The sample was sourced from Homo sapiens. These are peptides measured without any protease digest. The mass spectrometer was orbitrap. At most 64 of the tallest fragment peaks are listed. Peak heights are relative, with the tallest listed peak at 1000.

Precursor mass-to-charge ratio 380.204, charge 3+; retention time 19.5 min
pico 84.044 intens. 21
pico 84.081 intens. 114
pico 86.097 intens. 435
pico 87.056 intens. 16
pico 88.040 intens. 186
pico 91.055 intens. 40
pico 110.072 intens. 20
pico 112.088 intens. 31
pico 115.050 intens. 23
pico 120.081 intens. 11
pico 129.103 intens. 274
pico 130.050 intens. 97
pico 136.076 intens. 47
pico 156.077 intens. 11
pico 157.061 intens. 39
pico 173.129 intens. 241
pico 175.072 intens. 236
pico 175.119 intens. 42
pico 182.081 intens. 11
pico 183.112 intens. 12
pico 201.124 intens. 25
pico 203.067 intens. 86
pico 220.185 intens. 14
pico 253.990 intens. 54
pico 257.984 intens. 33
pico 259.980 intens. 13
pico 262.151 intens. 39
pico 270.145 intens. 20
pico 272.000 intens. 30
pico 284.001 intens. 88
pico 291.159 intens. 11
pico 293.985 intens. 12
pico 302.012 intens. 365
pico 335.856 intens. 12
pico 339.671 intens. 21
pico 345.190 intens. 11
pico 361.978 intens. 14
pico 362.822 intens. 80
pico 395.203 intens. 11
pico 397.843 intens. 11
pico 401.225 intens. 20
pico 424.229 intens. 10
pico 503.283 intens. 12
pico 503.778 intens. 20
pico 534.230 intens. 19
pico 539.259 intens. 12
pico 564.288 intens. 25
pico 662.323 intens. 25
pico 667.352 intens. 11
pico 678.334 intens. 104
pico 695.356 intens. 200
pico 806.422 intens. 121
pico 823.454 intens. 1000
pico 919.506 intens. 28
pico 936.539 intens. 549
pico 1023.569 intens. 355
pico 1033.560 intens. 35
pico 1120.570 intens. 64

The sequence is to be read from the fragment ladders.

Neutral precursor mass: 1137.590 Da, from m/z 380.204 at charge 3+.

In the y series, reading runs from the C-terminus and begins at water plus a proton (19.018):
y1 175.119: +156.101 = R
y2 262.151: +87.032 = S
y 695.356: +433.205 = unidentified residues
y 823.454: +128.098 = K
y 936.539: +113.085 = L/I
y 1023.569: +87.030 = S
What is left from the last y ion to MH+: 115.03 = D

These steps get as far as DSLK{433.205}SR, leaving the gaps open. L = Leu or Ile.

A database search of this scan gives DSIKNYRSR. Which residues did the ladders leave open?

- NYR: calculated 433.207, observed 433.205
Its calculated mass is 1137.589 Da, and the precursor gives 1137.590.

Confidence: confident, 99%
Explained peaks: y6 (823.454), y7 (936.539), imm L/I (86.097), y8 (1023.569), int SI-CO (173.129), a2 (175.072), y5 (695.356), a1 (88.040), y6-NH3 (806.422), imm K-NH3 (84.081), y5-NH3 (678.334), b2 (203.067), imm Y (136.076), y1 (175.119), y2 (262.151), imm R-NH3 (112.088), y7-NH3 (919.506), y4-NH3 (564.288), int SI (201.124), y5-NH3 2+ (339.671), y8-NH3 2+ (503.778), y3-NH3 (401.225), imm N (87.056), y8-H2O 2+ (503.283), int SI-H2O (183.112), y4 2+ (291.159)